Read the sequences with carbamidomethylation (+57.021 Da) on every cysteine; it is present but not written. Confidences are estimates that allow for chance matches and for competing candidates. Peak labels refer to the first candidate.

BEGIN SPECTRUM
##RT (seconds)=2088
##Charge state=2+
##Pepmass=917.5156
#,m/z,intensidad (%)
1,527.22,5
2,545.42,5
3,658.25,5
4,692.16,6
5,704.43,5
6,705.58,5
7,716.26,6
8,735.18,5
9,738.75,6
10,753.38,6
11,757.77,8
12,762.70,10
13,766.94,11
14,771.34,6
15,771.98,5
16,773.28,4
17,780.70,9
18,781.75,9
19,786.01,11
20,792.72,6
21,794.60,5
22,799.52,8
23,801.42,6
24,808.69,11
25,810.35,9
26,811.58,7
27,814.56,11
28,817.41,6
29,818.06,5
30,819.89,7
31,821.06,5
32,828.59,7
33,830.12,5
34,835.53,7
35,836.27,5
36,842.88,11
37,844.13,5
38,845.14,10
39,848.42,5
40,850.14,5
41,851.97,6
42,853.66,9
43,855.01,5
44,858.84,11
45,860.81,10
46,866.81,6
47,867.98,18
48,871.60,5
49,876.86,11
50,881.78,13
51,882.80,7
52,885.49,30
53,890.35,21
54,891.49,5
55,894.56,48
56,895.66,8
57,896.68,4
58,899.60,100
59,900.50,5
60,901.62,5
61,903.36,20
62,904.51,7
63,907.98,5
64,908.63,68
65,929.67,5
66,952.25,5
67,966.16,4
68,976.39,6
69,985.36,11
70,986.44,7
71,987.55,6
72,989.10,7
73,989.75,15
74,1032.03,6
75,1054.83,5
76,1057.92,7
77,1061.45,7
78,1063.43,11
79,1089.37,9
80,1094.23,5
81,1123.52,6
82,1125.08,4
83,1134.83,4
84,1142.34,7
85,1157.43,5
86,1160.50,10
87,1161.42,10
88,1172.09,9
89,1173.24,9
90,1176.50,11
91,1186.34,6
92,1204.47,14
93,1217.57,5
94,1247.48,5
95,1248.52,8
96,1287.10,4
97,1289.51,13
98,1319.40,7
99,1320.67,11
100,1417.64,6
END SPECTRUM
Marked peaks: 836.27 y(7), 1063.43 y(9) +NI, 1176.50 y(10) +L, 1289.51 y(11) +L, 1417.64 y(12) +Q, 658.25 b(6), 771.34 b(7) +L, 885.49 b(8) +N, 527.22 b(5)-H2O, 753.38 b(7)-H2O, 908.63 precursor-H2O++
Peptide call: SKSNQLLNIEVGTFKR
Chance of being right: 99%
Precursor mass error: +3.2 ppm | Bonds covered: 6 of 15 | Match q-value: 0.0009 | Neutral mass: 1833.017 Da | Order not shown by the fragments: S1-N4, E10-R16

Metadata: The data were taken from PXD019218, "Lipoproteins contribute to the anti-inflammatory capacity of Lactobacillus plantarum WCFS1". Origin (species): Lactiplantibacillus plantarum WCFS1. Sample details: strain: WCFS1; material: culture supernatant proteins; medium: chemically defined medium; extract: TCA precipitation, SDS-PAGE gel slices; genotype: lgt deletion mutant; fraction: gel slice 5. Digested with trypsin. MS2 spectra: CID, acquired on LTQ Orbitrap. The fragment scans are low resolution (about ±0.5 m/z).